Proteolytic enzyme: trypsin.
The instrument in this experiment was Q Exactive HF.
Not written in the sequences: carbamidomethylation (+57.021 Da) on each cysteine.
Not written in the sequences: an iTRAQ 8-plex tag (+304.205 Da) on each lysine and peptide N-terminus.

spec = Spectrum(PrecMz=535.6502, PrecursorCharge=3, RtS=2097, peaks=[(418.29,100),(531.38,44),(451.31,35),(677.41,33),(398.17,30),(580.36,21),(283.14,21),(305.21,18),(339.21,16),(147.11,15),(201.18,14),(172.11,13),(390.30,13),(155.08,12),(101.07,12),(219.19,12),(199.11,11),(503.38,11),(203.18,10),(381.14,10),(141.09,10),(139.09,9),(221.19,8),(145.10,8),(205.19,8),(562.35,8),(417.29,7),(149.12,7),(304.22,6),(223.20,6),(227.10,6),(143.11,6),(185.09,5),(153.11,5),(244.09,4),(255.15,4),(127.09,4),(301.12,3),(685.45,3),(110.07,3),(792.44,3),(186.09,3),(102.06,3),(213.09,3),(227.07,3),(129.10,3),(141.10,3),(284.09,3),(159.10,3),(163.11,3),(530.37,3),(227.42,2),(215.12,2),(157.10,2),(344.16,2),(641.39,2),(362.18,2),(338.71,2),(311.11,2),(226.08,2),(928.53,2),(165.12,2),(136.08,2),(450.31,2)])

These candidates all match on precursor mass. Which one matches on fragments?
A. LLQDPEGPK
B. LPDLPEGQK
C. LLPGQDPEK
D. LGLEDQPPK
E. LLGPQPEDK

C: LLPGQDPEK.

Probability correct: 0.99
Assigned peaks:
101.07 → Imm-Q
102.06 → Imm-E
127.09 → internal PG-CO
155.08 → internal PG
185.09 → internal DP-CO
186.09 → internal GQ
199.11 → internal PE-CO
213.09 → internal DP
227.10 → internal PE
244.09 → internal QD
283.14 → internal PGQ
305.21 → intact tag
339.21 → y3++
390.30 → a1
398.17 → internal PGQD
418.29 → b1
451.31 → y1
503.38 → a2
531.38 → b2
562.35 → y2-H2O
580.36 → y2
677.41 → y3
685.45 → b4
792.44 → y4
928.53 → b6